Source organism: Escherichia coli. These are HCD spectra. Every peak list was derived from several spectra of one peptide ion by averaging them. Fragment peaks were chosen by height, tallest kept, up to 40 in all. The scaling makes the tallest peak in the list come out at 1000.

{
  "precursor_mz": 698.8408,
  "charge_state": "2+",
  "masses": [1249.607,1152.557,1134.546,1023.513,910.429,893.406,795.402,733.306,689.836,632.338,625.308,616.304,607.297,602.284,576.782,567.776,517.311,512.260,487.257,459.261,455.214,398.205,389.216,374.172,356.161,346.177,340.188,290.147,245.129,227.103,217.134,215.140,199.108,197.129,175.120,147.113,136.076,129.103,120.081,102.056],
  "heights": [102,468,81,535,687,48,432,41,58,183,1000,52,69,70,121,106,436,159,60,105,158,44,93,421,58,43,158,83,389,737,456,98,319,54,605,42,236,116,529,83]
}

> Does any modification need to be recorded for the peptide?
No.

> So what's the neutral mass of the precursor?
By the relation M = (m/z − 1.00728) × 2, M is 1395.667 Da.

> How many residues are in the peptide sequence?
Peptide length = 11 residues.

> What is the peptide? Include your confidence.
FPEIDYDKVDR
How sure: firm, 99%

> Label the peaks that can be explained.
625.308 = y10 2+; 227.103 = internal PE; 910.429 = y7; 175.120 = y1; 1023.513 = y8; 120.081 = F immonium; 1152.557 = y9; 217.134 = a2; 517.311 = y4; 795.402 = y6; 374.172 = b3; 245.129 = b2; 199.108 = internal PE-CO; 136.076 = Y immonium; 632.338 = y5; 512.260 = y8 2+; 455.214 = internal PEID; 340.188 = internal PEI; 576.782 = y9 2+; 567.776 = y9-H2O 2+; 459.261 = a4; 1249.607 = y10; 389.216 = y3; 102.056 = E immonium; 290.147 = y2; 1134.546 = y9-H2O; 602.284 = b5; 487.257 = b4; 689.836 = precursor-H2O 2+; 356.161 = b3-H2O; 616.304 = y10-H2O 2+; 893.406 = y7-NH3; 398.205 = y6 2+; 346.177 = a3; 733.306 = internal PEIDYD

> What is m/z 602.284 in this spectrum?
You are looking at b5 at m/z 602.284, which corresponds to the first 5 residues (FPEID), charge 1+.

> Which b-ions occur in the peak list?
b2, b3, b4 and b5.